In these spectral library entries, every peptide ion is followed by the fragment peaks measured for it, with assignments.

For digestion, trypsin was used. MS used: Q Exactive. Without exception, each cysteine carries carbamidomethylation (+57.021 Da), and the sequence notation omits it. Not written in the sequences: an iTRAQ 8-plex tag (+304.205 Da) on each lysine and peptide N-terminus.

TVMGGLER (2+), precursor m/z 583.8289
#1 104.053	0.05 [Imm-M]
#2 110.072	0.30
#3 112.087	0.14 [Imm-R-17]
#4 136.076	0.09
#5 141.093	0.04
#6 141.102	0.10
#7 143.100	0.24
#8 145.100	0.09
#9 145.109	0.19
#10 147.108	0.12
#11 153.109	0.04
#12 158.092	0.15 [y1-17]
#13 161.110	0.16
#14 163.098	0.04
#15 163.111	0.08
#16 165.117	0.07
#17 166.102	0.18
#18 174.131	0.19
#19 175.119	0.86 [y1]
#20 188.149	0.04
#21 201.183	0.50
#22 203.183	0.12
#23 205.190	0.05
#24 212.103	0.08
#25 219.193	0.24
#26 223.201	0.05
#27 255.145	0.05
#28 259.092	0.04
#29 259.147	0.13
#30 261.100	0.09
#31 269.124	0.11
#32 287.137	0.13 [y2-17]
#33 293.173	0.13
#34 319.238	0.11
#35 323.219	0.04
#36 350.195	0.04
#37 362.232	0.14
#38 388.248	0.14
#39 406.260	0.21 [b1]
#40 420.236	0.04
#41 448.278	0.13
#42 451.316	0.11
#43 505.328	0.15 [b2]
#44 514.264	0.05 [y5-17]
#45 530.926	0.04
#46 531.287	0.20 [y5]
#47 574.824	0.14 [prec-18^2+]
#48 645.301	0.04 [y6-17]
#49 662.325	0.31 [y6]
#50 699.385	0.05
#51 748.379	0.12
#52 750.412	0.18 [b5]
#53 761.395	0.25 [y7]
#54 796.437	0.21
#55 818.415	0.09
#56 844.429	0.04
#57 845.429	0.04
#58 862.445	1.00
#59 864.457	0.09
#60 948.460	0.14
#61 1004.532	0.09
#62 1018.531	0.10
#63 1020.538	0.04
#64 1022.546	0.44
Match confidence: high, 98%

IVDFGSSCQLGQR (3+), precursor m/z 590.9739
#1 101.071	0.22 [Imm-Q]
#2 103.054	0.06
#3 110.071	0.86
#4 129.066	0.06
#5 133.043	0.22 [Imm-C(cam)]
#6 136.075	0.26
#7 139.086	0.15
#8 141.093	0.12
#9 141.102	0.19
#10 143.100	0.46
#11 145.099	0.22
#12 145.110	0.25
#13 147.076	0.15
#14 147.108	0.25
#15 149.116	0.13
#16 153.109	0.23
#17 155.081	0.11
#18 158.091	0.09 [y1-17]
#19 159.091	0.11
#20 161.110	0.12
#21 163.111	0.07
#22 165.117	0.07
#23 166.102	0.23
#24 175.118	0.65 [y1]
#25 178.064	0.10
#26 201.183	0.63
#27 203.183	0.16
#28 205.190	0.17
#29 210.024	0.15
#30 215.102	0.07
#31 217.133	0.06
#32 219.193	0.41
#33 221.194	0.07
#34 223.200	0.12
#35 235.118	0.14
#36 245.128	0.15
#37 248.068	0.10
#38 248.123	0.07
#39 263.100	0.12
#40 274.687	0.37
#41 289.096	0.11
#42 305.209	0.40 [tag ion]
#43 323.219	0.21
#44 343.172	0.06 [y3-17]
#45 360.198	0.51 [y3]
#46 390.297	0.17 [a1]
#47 418.293	1.00 [b1]
#48 434.245	0.06
#49 451.315	0.51
#50 473.282	0.37 [y4]
#51 476.273	0.07
#52 517.361	0.29 [b2]
#53 548.366	0.18
#54 584.317	0.13 [y5-17]
#55 601.341	0.20 [y5]
#56 632.389	0.83 [b3]
#57 719.415	0.15
#58 761.367	0.20 [y6]
#59 768.958	0.24
#60 832.500	0.12
#61 836.477	0.12 [b5]
#62 848.402	0.25 [y7]
#63 935.430	0.12 [y8]
#64 992.453	0.17 [y9]
Match confidence: high, 99%

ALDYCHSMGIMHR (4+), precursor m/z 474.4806
#1 110.072	1.00 [Imm-H]
#2 110.078	0.04
#3 112.087	0.04 [Imm-R-17]
#4 133.043	0.19 [Imm-C(cam)]
#5 136.075	0.40 [Imm-Y]
#6 143.100	0.21
#7 143.118	0.04
#8 145.099	0.05
#9 145.109	0.11
#10 147.109	0.12
#11 153.109	0.95
#12 158.092	0.05 [y1-17]
#13 161.110	0.05
#14 162.094	0.18
#15 166.101	0.07
#16 174.131	0.27
#17 175.119	0.55 [y1]
#18 181.097	0.03
#19 188.148	0.06
#20 199.180	0.35
#21 201.123	0.06
#22 201.181	0.18
#23 203.183	0.03
#24 204.142	0.04
#25 205.190	0.05
#26 219.193	0.06
#27 221.636	0.19
#28 223.199	0.04
#29 225.098	0.11
#30 227.175	0.06
#31 245.204	0.65
#32 251.101	0.12
#33 252.146	0.05
#34 255.085	0.04
#35 257.092	0.04
#36 261.101	0.04
#37 267.148	0.04
#38 269.104	0.04
#39 272.171	0.78
#40 284.196	0.16
#41 295.147	0.05 [y2-17]
#42 298.096	0.13
#43 304.226	0.06
#44 305.209	0.27 [tag ion]
#45 312.177	0.12 [y2]
#46 348.250	0.05 [a1]
#47 371.174	0.04
#48 375.243	0.05
#49 376.246	0.61 [b1]
#50 410.222	0.17
#51 414.269	0.06
#52 442.263	0.20
#53 443.218	0.26 [y3]
#54 451.315	0.25
#55 484.729	0.05 [y8^2+]
#56 552.361	0.36
#57 604.353	0.13 [b3]
#58 613.322	0.17 [y5]
#59 665.432	0.04
#60 722.467	0.26
#61 744.362	0.17 [y6]
#62 831.390	0.30 [y7]
#63 927.448	0.04 [b5]
#64 968.447	0.12 [y8]
Match confidence: high, 99%

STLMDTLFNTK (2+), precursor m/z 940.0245
#1 110.072	0.19
#2 136.076	0.05
#3 139.087	0.14
#4 141.093	0.12
#5 141.102	0.18
#6 143.100	0.39
#7 145.100	0.16
#8 145.109	0.33
#9 147.108	0.33
#10 149.116	0.15
#11 161.111	0.14
#12 163.110	0.05
#13 166.101	0.05
#14 175.119	0.11
#15 188.110	0.12
#16 201.183	1.00
#17 203.184	0.25
#18 205.190	0.21
#19 219.193	0.58
#20 221.194	0.21
#21 223.200	0.15
#22 259.092	0.05
#23 261.099	0.12
#24 305.209	0.22 [tag ion]
#25 334.178	0.05
#26 374.231	0.29
#27 392.241	0.41 [b1]
#28 418.292	0.04
#29 449.259	0.04
#30 451.316	0.47 [y1]
#31 465.297	0.04 [a2]
#32 475.278	0.13 [b2-18]
#33 493.290	0.27 [b2]
#34 552.360	0.25 [y2]
#35 578.374	0.13 [a3]
#36 588.360	0.11 [b3-18]
#37 606.372	0.43 [b3]
#38 666.404	0.24 [y3]
#39 737.415	0.27 [b4]
#40 813.469	0.25 [y4]
#41 852.444	0.56 [b5]
#42 853.433	0.15
#43 909.465	0.05
#44 931.001	0.10 [prec-18^2+]
#45 931.511	0.15 [prec-17^2+]
#46 935.468	0.18 [b6-18]
#47 953.486	0.32 [b6]
#48 1027.595	0.15 [y6]
#49 1028.615	0.06
#50 1038.576	0.06 [a7]
#51 1048.557	0.13 [b7-18]
#52 1066.567	0.22 [b7]
#53 1142.623	0.14 [y7]
#54 1185.637	0.04 [a8]
#55 1213.653	0.20 [b8]
#56 1214.637	0.04
#57 1273.661	0.06 [y8]
#58 1328.664	0.06
#59 1488.812	0.04
#60 1556.807	0.05
#61 1557.793	0.10
#62 1574.843	0.52
#63 1576.824	0.06
#64 1660.858	0.05
Match confidence: high, 99%

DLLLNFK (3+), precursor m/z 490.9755
#1 110.072	0.16
#2 129.102	0.03
#3 130.065	0.03
#4 139.087	0.03
#5 141.102	0.08
#6 143.101	0.18
#7 145.100	0.03
#8 145.110	0.15
#9 147.109	0.08
#10 149.117	0.04
#11 153.109	0.10
#12 158.093	0.03
#13 161.111	0.02
#14 166.102	0.04
#15 174.131	0.07
#16 175.119	0.03
#17 183.113	0.03
#18 199.180	0.03
#19 201.183	0.27
#20 203.184	0.08
#21 205.190	0.08
#22 211.109	0.03
#23 215.122	0.04
#24 217.133	0.09
#25 218.071	0.02
#26 219.194	0.23
#27 221.194	0.04
#28 223.201	0.10
#29 228.135	0.03
#30 234.123	0.09
#31 259.181	0.02
#32 276.167	0.21
#33 305.211	0.09 [tag ion]
#34 322.235	0.02
#35 328.118	0.02
#36 334.124	0.04
#37 379.127	0.16
#38 381.121	0.03
#39 386.151	0.03
#40 391.256	0.03
#41 404.163	0.07
#42 418.294	0.04
#43 419.251	0.26
#44 420.236	1.00 [b1]
#45 445.115	0.17
#46 451.316	0.50 [y1]
#47 505.325	0.16 [a2]
#48 532.326	0.07
#49 533.321	0.90 [b2]
#50 564.397	0.04
#51 598.381	0.19 [y2]
#52 618.406	0.13 [a3]
#53 646.405	0.60 [b3]
#54 648.309	0.03
#55 677.484	0.03
#56 695.398	0.12 [y3-17]
#57 712.432	0.12 [y3]
#58 731.487	0.04 [a4]
#59 759.483	0.04 [b4]
#60 873.530	0.04 [b5]
Match confidence: fairly high, 95%